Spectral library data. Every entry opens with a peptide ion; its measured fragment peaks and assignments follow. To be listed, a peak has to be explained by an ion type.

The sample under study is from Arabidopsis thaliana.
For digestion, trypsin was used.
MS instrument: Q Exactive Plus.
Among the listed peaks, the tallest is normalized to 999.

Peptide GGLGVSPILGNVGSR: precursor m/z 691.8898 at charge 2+
175.119	299	y1
228.133	137	b3
257.161	126	a4
285.155	330	b4
456.769	131	y9^2
589.305	304	y6
702.389	174	y7
912.526	999	y9
999.557	937	y10
How sure: 0.99

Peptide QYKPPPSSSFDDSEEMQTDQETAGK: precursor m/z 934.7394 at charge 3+
204.134	323	y2
264.135	254	a2
275.171	362	y3
292.129	246	b2
292.164	174	internal YK
376.218	479	y4
402.214	282	b3-18
505.261	301	y5
597.301	115	b5-17
633.319	337	y6
748.348	437	y7
781.390	141	b7-17
849.392	999	y8
954.467	190	b9-18
960.427	388	y9-17
977.453	727	y9
1108.486	675	y10
1217.539	134	b11-17
1237.540	435	y11
How sure: 0.99

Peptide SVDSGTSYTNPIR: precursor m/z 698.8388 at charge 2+
136.076	179	imm(Y)
159.113	999	a2
175.119	163	y1
187.107	340	b2
203.067	60	internal DS
302.135	180	b3
385.255	162	y3
499.297	98	y4
600.346	192	y5
763.412	187	y6
850.441	368	y7
951.487	185	y8
1008.508	238	y9
1078.522	59	y10-17
1095.545	254	y10
1210.571	516	y11
How sure: 0.99